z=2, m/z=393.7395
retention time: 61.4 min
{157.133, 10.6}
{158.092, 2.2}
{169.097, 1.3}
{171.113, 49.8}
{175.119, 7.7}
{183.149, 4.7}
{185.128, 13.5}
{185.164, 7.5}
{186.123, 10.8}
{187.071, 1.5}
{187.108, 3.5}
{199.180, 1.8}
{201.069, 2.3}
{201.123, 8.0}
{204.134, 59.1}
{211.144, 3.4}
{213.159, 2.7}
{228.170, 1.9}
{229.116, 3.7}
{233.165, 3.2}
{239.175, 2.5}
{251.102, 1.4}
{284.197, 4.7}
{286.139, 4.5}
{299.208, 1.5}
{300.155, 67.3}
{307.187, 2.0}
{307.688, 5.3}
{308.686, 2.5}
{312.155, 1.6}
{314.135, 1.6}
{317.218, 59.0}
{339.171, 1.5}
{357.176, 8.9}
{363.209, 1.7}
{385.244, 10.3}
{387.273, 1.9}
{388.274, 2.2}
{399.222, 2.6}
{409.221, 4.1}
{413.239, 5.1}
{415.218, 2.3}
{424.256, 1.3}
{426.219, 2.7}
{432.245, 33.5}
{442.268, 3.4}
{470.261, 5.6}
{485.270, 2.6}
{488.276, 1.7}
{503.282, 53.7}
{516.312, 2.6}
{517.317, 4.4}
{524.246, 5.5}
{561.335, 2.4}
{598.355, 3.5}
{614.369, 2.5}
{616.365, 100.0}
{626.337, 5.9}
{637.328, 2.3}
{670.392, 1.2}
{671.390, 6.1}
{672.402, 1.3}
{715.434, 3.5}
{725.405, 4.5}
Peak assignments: int(LA-CO) 157.133; b2 171.113; int(LA) 185.128; int(VL-CO) 185.164; y2-H2O 186.123; int(AD) 187.071; y2-NH3 187.108; int(DL-CO) 201.123; y2 204.134; int(VL) 213.159; int(DL) 229.116; b3 284.197; int(DLG) 286.139; y3-H2O 299.208; int(LAD) 300.155; y6^2 308.686; y3 317.218; int(ADLG) 357.176; int(VLAD) 399.222; int(LADL) 413.239; y4-NH3 415.218; y4 432.245; a5 442.268; b5 470.261; y5-H2O 485.270; y5 503.282; y6-H2O 598.355; y6 616.365; y7 715.434
Best match: AVLADLGK (very high, 99%)
Modified residues: none
Chemical formula: C35H63N9O11
Error: -0.3 ppm
Explained intensity: 83%
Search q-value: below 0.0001
Stretches of unproven order: G7-K8

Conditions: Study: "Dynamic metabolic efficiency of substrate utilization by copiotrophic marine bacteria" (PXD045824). The study's record names Alteromonas macleodii and Ruegeria pomeroyi DSS-3. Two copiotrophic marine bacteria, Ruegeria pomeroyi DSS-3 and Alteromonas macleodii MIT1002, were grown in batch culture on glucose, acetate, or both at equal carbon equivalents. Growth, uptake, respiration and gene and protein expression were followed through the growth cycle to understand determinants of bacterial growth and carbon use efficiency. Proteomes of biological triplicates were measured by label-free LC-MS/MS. Experimental condition: strain: DSS-3; material: cells; medium: acetate. Proteins were digested with trypsin. The measurements were made on Orbitrap Fusion.